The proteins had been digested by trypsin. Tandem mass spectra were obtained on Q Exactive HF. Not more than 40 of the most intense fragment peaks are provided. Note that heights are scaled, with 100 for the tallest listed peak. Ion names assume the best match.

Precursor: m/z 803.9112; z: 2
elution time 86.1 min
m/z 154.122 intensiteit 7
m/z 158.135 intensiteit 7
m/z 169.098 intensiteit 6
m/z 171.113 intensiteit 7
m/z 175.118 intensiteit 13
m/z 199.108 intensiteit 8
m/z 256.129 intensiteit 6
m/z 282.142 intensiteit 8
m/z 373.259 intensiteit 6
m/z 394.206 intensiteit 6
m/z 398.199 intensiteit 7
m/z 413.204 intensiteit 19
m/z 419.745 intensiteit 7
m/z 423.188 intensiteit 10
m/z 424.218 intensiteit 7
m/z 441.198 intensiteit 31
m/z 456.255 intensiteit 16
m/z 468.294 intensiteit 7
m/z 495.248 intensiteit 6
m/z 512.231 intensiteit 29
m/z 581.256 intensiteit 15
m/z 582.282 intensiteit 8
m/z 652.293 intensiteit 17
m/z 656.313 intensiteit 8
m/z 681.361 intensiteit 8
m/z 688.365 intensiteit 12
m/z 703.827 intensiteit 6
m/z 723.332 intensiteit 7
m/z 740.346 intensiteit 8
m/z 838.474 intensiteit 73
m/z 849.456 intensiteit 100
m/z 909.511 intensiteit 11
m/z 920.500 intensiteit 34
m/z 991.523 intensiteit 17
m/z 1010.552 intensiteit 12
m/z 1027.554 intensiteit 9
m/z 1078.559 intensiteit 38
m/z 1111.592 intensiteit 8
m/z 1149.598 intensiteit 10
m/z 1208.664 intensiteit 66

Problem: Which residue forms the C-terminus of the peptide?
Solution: Arginine, symbol R.

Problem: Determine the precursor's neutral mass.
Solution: It comes to 1605.808 Da, via (m/z − 1.00728) × 2.

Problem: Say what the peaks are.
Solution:
m/z 169.098: AP internal
m/z 175.118: y1
m/z 282.142: PPS internal
m/z 394.206: PAGPA internal
m/z 441.198: b4-NH3
m/z 456.255: y4
m/z 512.231: b5-NH3
m/z 681.361: y7
m/z 740.346: b8-H2O
m/z 849.456: y9
m/z 920.500: y10
m/z 991.523: y11
m/z 1078.559: y12
m/z 1149.598: y13

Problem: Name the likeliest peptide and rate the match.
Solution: QESLASAAPAGPAPPSR [secure, 99%]